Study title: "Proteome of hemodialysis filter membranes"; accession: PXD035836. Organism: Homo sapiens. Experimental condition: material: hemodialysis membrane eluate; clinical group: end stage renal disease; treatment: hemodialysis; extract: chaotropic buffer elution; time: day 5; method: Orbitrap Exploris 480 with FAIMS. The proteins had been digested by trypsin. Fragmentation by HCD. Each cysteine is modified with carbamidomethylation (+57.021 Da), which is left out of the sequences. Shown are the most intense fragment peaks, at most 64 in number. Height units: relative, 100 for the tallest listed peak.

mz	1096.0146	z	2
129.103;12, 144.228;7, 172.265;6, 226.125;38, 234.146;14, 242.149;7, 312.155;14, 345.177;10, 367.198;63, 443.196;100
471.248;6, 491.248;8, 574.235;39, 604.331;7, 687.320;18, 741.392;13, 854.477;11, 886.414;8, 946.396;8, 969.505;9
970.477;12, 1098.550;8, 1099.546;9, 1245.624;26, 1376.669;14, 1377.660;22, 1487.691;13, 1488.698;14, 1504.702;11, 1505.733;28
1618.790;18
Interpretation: (-17.03)-QSLMMLQMFEDLHIQESK
Reliability: 99%
Mods: cyclisation to pyroglutamate on the N-terminus
Chemical formula: C95H151N23O30S3
Monoisotopic mass: 2190.0159 Da
Precursor error: -0.6 ppm
Intensity explained: 62%
Bonds covered: 13 of 17
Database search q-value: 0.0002
Measured neutral mass: 2190.015 Da
Residues the ladder does not order: Q1-L3, Q15-E16, S17-K18
Interpreted peaks: 129.103 is y1-H2O, 234.146 is y2, 242.149 is int. LQ, 312.155 is b3, 345.177 is y3-H2O, 443.196 is b4, 491.248 is y4, 574.235 is b5, 604.331 is y5, 687.320 is b6, 741.392 is y6, 854.477 is y7, 969.505 is y8, 1098.550 is y9, 1099.546 is y9 isotope, 1245.624 is y10, 1376.669 is y11, 1487.691 is y12-NH3, 1488.698 is y12-NH3 isotope, 1504.702 is y12